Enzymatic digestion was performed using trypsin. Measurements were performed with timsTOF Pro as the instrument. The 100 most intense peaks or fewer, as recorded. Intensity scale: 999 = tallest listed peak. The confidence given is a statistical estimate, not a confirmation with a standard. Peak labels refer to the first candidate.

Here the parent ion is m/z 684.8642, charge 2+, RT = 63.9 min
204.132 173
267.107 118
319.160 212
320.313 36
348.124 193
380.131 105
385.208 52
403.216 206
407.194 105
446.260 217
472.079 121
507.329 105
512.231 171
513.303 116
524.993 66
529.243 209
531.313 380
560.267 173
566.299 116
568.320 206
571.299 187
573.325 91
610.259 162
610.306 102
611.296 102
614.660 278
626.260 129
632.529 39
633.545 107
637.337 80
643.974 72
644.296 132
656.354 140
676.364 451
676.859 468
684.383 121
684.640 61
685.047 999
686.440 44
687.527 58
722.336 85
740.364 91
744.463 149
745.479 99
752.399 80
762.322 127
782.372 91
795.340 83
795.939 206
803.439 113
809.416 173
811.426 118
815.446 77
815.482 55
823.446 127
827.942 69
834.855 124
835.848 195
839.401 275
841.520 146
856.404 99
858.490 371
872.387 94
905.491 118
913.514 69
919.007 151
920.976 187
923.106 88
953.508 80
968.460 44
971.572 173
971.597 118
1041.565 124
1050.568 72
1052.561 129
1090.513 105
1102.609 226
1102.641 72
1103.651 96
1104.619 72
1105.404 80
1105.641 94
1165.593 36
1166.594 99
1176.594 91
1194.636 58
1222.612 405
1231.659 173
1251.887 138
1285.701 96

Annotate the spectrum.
{"204.132": "y2", "267.107": "b2", "319.160": "y3", "380.131": "b3-H2O", "385.208": "IVDG internal", "513.303": "y5-H2O", "531.313": "y5", "626.260": "b5", "858.490": "y8", "971.572": "y9", "1050.568": "b9", "1102.609": "y10", "1165.593": "b10", "1222.612": "b11", "1231.659": "y11"}

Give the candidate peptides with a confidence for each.
HEMLDIVIVDGK
P(correct): 85%